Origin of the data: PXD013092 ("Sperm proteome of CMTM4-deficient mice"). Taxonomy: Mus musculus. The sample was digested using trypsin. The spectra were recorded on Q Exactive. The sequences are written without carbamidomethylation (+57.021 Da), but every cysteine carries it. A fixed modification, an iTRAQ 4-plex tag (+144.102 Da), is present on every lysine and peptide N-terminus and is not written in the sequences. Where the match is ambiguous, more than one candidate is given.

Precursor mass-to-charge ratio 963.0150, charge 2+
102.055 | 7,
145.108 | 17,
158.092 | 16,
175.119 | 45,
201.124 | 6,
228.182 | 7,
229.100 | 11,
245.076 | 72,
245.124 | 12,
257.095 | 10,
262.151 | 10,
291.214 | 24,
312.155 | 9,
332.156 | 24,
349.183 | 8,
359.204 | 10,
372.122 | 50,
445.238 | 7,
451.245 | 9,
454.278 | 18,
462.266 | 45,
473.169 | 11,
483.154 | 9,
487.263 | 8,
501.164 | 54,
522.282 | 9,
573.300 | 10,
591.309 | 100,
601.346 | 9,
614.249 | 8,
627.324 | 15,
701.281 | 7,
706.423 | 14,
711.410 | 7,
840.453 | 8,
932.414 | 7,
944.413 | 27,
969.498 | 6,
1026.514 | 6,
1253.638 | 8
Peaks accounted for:
| m/z | ion |
|---|---|
| 102.055 | imm. E |
| 145.108 | whole tag |
| 291.214 | y1 |
| 454.278 | y2 |
| 601.346 | y3 |
| 627.324 | b8++ |
| 711.410 | b3 |
| 840.453 | b4 |
| 969.498 | b5 |
| 1026.514 | b6 |
| 1253.638 | b8 |
Top candidate: MYKEEGLNAFYK
Reliability: fairly confident
Competing matches: nothing close
Modified residues: only the fixed ones
Formula: C81[13C]9H137N18[15N]3O23S
Monoisotopic mass: 1924.0130 Da
Precursor error: +1.3 ppm
Organism: Mus musculus
Measured neutral mass: 1924.015 Da
Stretches of unproven order: M1-K3, L7-N8